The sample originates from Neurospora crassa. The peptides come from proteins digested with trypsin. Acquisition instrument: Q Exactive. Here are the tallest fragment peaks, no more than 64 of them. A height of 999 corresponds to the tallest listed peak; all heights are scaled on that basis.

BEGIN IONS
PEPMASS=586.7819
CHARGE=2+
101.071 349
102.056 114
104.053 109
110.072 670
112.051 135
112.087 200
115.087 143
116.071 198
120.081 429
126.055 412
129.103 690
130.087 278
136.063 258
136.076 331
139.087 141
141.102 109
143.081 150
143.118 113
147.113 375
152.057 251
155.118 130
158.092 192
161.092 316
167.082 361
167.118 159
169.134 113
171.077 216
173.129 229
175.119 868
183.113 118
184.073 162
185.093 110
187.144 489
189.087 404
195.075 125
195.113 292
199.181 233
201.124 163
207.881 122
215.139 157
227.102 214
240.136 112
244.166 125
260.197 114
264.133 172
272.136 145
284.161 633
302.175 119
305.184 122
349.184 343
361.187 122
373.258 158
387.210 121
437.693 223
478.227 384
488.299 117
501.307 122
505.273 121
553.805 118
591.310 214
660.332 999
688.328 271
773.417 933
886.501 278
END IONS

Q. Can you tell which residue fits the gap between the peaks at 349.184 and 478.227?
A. Spacing 129.043 -> glutamate (E), residue mass 129.043.

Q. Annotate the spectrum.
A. immonium E = 102.056, immonium R-NH3 = 112.087, y(1)-NH3 = 158.092, a(2) = 161.092, b(2)-H2O = 171.077, y(1) = 175.119, b(2) = 189.087, b(3)-H2O = 284.161, b(3) = 302.175, y(3) = 349.184, y(7)-H3PO4++ = 387.210, y(4) = 478.227, y(5) = 591.310, y(6)-H3PO4 = 660.332, y(7)-H3PO4 = 773.417, y(8)-H3PO4 = 886.501

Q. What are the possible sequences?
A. TSLIS(ph)IESSR (high)

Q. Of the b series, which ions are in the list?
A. b2 and b3.

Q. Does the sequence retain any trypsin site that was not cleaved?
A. The peptide contains none.

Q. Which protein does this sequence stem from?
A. KH domain-containing protein (NCU05266, Q7S859), residues 888 to 897.

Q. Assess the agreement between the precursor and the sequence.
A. A theoretical m/z of 586.7816 puts the error at +0.6 ppm.